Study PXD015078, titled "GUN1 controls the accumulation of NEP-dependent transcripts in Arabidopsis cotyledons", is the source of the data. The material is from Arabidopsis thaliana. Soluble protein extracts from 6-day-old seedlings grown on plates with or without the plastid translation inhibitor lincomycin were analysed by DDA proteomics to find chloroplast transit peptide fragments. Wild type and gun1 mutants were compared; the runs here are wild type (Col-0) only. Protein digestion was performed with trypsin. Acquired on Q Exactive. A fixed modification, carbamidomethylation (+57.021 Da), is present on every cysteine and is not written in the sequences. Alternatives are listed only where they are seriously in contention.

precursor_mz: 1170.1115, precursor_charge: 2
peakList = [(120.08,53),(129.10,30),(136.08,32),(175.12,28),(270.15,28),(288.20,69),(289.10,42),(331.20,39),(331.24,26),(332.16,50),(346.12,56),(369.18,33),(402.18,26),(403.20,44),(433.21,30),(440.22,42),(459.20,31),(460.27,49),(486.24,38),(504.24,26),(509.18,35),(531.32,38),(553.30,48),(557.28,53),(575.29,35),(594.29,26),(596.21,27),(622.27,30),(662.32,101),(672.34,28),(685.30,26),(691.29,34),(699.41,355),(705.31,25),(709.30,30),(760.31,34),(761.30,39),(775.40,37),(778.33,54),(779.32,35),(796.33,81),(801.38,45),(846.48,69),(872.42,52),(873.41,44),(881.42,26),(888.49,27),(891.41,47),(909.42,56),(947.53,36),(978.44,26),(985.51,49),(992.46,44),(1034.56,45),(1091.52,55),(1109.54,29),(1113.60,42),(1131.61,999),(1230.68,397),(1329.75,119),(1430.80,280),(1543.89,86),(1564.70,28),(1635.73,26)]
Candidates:
* LSSYGCQITVVPSTFPAAEALK - 99%
Modified residues: only the fixed ones
Elemental formula: C105H167N25O33S
Monoisotopic mass: 2338.1879 Da
Mass error: +8.8 ppm
Bond coverage: 11 of 21
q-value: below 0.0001
Order taken from the database: L1-Q7, P16-A17, A18-E19, A20-K22
Annotated peaks: 120.08 immonium F, 129.10 y1-H2O, 136.08 immonium Y, 270.15 b3-H2O, 289.10 internal CQ, 331.24 y3, 346.12 internal GCQ, 369.18 internal PAAE, 402.18 internal CQI, 433.21 b4-H2O, 440.22 internal PAAEA, 459.20 internal GCQI, 509.18 internal YGCQ, 531.32 y5, 553.30 internal PAAEAL, 699.41 y7, 778.33 b7-H2O, 796.33 b7, 846.48 y8, 881.42 a8, 891.41 b8-H2O, 909.42 b8, 947.53 y9, 992.46 b9-H2O, 1034.56 y10, 1091.52 b10-H2O, 1109.54 b10, 1113.60 y11-H2O, 1131.61 y11, 1230.68 y12, 1329.75 y13, 1430.80 y14, 1543.89 y15